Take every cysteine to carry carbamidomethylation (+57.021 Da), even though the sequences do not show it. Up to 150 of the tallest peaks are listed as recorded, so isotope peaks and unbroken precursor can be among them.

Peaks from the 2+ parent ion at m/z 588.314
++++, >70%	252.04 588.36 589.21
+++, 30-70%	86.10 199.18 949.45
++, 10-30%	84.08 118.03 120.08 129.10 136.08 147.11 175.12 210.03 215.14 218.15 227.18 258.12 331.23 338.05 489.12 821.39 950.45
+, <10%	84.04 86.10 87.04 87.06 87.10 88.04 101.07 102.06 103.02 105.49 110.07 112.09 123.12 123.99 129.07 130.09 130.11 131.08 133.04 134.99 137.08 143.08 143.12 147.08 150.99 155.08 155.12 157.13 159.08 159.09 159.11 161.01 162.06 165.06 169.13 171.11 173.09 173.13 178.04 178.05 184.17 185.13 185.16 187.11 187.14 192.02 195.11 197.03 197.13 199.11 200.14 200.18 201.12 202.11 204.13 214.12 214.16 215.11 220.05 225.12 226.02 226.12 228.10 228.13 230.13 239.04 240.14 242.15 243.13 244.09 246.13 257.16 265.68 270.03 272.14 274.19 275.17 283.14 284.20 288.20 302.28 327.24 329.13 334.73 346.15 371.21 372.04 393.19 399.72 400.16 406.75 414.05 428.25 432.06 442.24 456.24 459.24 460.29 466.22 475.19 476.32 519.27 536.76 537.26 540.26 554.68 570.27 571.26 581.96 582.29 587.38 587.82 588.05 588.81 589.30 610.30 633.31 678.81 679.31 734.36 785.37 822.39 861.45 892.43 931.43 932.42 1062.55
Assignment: LLGASTNNMVR - 0.99
Modifications: none
Formula: C48H86N16O16S
Theoretical neutral mass: 1174.6128 Da
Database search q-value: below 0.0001
Taxon: Ectocarpus siliculosus
Observed mass: 1174.613 Da
Stretches of unproven order: N8-M9
What each peak is: 175.12 = y1 | 274.19 = y2 | 519.27 = y4 | 633.31 = y5 | 734.36 = y6 | 821.39 = y7 | 892.43 = y8 | 949.45 = y9 | 1062.55 = y10 | 227.18 = b2 | 284.20 = b3 | 257.16 = y2-NH3 | 931.43 = y9-H2O | 932.42 = y9-NH3 | 466.22 = y9-H2O^2+ | 199.18 = a2 | 242.15 = internal LGA | 86.10 = imm L/I | 87.06 = imm N | 112.09 = imm R-NH3 | 200.18 = a2 isotope | 822.39 = y7 isotope | 950.45 = y9 isotope

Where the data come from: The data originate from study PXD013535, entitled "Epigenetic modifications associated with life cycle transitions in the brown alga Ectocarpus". The sample was prepared from Ectocarpus siliculosus. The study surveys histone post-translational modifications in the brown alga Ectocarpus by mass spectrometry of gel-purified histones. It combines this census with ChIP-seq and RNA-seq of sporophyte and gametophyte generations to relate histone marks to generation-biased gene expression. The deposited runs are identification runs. Recorded for this sample: strain: Ec32; material: histones from isolated nuclei; extract: acid-extracted histones, SDS-PAGE gel band, protease digest. The peptides result from digestion with trypsin. Which instrument and fragmentation? Q Exactive HF-X and HCD.